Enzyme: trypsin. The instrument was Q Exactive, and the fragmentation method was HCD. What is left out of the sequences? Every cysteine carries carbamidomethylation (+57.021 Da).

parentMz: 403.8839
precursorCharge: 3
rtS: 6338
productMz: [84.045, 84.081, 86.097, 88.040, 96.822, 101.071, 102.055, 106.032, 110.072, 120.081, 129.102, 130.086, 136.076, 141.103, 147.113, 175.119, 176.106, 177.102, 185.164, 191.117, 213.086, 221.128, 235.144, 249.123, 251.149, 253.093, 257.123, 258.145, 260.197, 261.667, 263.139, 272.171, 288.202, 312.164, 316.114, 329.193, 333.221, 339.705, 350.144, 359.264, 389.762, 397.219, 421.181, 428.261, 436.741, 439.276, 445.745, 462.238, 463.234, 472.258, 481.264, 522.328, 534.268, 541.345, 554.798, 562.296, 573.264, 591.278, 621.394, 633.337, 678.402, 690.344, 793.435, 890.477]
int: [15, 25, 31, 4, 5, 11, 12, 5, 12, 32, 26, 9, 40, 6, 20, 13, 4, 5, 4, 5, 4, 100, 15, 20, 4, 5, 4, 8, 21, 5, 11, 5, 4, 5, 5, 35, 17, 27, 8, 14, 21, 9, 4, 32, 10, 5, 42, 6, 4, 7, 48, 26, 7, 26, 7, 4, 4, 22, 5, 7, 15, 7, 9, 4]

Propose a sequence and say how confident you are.
TFAPDHLVPGR (very high)

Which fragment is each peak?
[(86.10, "immonium L/I"), (88.04, "immonium D"), (110.07, "immonium H"), (120.08, "immonium F"), (175.12, "y1"), (213.09, "internal-PD"), (221.13, "a2"), (249.12, "b2"), (251.15, "internal-HL"), (253.09, "internal-DH"), (312.16, "y3-NH3"), (329.19, "y3"), (339.71, "y6(2+)"), (350.14, "internal-PDH"), (397.22, "y7(2+)"), (421.18, "internal-APDH"), (428.26, "y4"), (436.74, "y8-H2O(2+)"), (445.75, "y8(2+)"), (472.26, "y9-H2O(2+)"), (481.26, "y9(2+)"), (541.35, "y5"), (554.80, "y10(2+)"), (562.30, "internal-PDHLV"), (678.40, "y6"), (793.44, "y7"), (890.48, "y8")]

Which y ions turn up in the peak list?
y1, y3, y4, y5, y6, y7, y8, y9 and y10.

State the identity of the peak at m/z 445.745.
It is y8(2+) at m/z 445.745: the last 8 residues (PDHLVPGR), charge 2+.

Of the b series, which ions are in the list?
b2.

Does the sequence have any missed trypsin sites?
No site was missed.